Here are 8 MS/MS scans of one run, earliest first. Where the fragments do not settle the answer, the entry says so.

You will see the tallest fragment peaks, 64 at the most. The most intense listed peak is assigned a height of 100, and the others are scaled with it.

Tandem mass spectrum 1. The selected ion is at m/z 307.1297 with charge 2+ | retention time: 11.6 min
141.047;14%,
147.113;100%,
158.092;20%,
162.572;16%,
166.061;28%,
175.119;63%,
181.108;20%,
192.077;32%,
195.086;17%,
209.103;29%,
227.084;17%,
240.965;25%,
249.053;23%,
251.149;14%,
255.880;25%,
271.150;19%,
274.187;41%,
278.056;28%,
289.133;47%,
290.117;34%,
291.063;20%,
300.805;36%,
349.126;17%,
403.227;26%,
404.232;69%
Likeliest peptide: not identified

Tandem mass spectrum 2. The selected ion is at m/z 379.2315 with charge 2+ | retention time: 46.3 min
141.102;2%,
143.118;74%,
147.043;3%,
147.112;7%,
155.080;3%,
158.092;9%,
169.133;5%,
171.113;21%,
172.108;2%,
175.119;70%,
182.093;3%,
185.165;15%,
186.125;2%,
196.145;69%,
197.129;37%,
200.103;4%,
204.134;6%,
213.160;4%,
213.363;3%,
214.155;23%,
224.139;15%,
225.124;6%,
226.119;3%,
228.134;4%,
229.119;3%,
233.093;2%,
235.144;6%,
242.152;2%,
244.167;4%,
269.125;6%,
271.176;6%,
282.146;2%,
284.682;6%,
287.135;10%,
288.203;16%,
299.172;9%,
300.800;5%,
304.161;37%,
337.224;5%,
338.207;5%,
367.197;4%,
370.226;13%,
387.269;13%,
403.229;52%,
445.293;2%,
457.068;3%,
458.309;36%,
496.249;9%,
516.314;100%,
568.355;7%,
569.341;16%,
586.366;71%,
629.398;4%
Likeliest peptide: GLAEVLR
P(correct): 75%
Not ruled out: none in contention
Peak labels:
143.118 → a2
158.092 → y1-17
171.113 → b2
175.119 → y1
185.165 → int. VL-28
213.160 → int. VL
214.155 → a3
224.139 → b3-18
229.119 → int. EV
242.152 → b3
271.176 → y2-17
288.203 → y2
370.226 → precursor-18^2
387.269 → y3
516.314 → y4
569.341 → y5-18

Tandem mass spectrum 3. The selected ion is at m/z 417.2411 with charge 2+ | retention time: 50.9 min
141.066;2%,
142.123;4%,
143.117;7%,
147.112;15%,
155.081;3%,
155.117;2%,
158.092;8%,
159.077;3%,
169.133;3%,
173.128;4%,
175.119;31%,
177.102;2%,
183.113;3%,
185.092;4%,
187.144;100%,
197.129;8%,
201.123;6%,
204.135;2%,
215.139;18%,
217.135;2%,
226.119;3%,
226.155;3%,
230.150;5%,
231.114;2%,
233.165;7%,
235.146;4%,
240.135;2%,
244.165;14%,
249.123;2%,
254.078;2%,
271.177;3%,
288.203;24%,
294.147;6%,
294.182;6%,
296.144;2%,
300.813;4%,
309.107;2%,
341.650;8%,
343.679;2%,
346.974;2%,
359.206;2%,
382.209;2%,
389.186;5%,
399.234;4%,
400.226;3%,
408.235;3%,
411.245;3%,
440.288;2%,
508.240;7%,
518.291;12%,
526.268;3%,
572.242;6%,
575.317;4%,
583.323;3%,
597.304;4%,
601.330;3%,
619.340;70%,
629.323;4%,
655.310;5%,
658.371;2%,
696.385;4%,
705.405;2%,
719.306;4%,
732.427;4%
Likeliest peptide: TLTTELR
P(correct): 85%
Not ruled out: none in contention
Peak labels:
158.092 → y1-17
175.119 → y1
187.144 → a2
197.129 → b2-18
215.139 → b2
271.177 → y2-17
288.203 → y2
399.234 → y3-18
408.235 → precursor-18^2
518.291 → y4
601.330 → y5-18
619.340 → y5
732.427 → y6

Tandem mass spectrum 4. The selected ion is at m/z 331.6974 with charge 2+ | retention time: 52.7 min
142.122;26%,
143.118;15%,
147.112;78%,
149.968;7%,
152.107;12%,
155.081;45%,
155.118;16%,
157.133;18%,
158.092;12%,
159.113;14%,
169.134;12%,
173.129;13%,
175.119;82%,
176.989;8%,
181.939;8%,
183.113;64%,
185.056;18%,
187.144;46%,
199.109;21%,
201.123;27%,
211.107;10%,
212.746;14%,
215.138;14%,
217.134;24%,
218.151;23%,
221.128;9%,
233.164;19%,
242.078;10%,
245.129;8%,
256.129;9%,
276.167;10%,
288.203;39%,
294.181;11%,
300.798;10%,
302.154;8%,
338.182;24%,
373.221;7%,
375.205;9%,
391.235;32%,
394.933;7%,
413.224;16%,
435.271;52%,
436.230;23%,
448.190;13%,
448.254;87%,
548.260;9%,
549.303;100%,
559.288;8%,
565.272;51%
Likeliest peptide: no confident match

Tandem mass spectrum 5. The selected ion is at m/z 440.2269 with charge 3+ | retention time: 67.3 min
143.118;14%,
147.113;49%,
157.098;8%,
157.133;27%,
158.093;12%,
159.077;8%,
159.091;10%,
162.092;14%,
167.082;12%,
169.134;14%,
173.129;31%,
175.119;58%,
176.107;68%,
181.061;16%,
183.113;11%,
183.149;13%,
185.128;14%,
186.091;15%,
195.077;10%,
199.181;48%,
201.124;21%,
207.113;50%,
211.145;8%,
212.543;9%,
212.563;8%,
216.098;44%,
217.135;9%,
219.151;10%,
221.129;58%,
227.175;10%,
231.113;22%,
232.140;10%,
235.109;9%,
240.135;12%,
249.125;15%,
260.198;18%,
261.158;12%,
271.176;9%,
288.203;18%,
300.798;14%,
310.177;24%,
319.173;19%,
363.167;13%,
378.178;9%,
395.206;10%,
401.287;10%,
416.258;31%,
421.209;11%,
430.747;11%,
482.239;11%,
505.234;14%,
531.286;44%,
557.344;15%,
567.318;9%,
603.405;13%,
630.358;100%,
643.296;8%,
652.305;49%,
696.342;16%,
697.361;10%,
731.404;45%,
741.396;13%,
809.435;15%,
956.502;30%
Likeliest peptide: FSQFLEKEYK
P(correct): 70%
Not ruled out: none in contention
Peak labels:
147.113 → y1
207.113 → a2
235.109 → b2
310.177 → y2
363.167 → b3
421.209 → y3-18
567.318 → y4
809.435 → y6
956.502 → y7

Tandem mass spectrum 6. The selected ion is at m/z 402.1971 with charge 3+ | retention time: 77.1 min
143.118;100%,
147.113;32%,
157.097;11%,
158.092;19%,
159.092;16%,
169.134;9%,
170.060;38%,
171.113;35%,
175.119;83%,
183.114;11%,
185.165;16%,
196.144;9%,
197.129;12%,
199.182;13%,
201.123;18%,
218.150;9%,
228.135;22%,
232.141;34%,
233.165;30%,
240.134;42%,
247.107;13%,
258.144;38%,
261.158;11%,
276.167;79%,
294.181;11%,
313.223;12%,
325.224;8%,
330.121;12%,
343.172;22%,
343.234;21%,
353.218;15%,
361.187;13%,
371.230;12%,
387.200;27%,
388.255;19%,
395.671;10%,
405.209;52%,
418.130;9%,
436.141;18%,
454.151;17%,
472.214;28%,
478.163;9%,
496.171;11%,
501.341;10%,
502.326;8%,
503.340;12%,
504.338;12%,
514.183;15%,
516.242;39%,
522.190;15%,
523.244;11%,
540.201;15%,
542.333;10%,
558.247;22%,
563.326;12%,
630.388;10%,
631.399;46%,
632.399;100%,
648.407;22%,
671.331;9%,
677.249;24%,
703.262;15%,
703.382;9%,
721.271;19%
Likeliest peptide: unknown

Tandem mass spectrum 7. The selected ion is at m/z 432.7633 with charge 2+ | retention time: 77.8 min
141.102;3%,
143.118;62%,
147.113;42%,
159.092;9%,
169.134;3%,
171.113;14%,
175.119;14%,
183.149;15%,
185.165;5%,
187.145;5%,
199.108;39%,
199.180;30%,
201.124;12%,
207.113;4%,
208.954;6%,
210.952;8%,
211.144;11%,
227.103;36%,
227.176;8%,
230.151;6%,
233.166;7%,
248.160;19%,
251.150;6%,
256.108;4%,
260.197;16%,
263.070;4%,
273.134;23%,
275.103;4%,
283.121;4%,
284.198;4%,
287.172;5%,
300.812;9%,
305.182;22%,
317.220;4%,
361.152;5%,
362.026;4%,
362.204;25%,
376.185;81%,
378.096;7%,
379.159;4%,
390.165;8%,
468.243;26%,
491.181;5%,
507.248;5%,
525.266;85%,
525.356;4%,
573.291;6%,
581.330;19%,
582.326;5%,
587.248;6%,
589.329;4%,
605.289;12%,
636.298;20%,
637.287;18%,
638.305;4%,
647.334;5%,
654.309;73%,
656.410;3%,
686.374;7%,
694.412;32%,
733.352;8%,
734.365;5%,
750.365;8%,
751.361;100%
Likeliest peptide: GILLYGTK
P(correct): 90%
Not ruled out: none in contention
Peak labels:
143.118 → a2
147.113 → y1
171.113 → b2
230.151 → y2-18
248.160 → y2
284.198 → b3
287.172 → y3-18
305.182 → y3
468.243 → y4
581.330 → y5
694.412 → y6

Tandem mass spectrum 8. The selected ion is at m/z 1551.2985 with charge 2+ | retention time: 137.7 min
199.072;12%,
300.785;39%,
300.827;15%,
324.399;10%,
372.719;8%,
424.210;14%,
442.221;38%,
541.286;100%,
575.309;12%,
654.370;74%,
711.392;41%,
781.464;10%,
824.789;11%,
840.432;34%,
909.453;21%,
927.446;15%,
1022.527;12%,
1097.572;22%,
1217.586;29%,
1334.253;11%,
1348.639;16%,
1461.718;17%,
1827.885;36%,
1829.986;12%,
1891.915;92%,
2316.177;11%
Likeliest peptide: unknown

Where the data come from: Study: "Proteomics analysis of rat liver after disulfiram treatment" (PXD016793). Sample: Rattus norvegicus. Sample details: strain: Sprague-Dawley; material: liver; treatment: none (standard diet alone); dose: 0 mg/kg body weight; medium: standard diet; time: 12 weeks. Protein digestion was performed with trypsin. The instrument was Q Exactive, and the fragmentation method was HCD.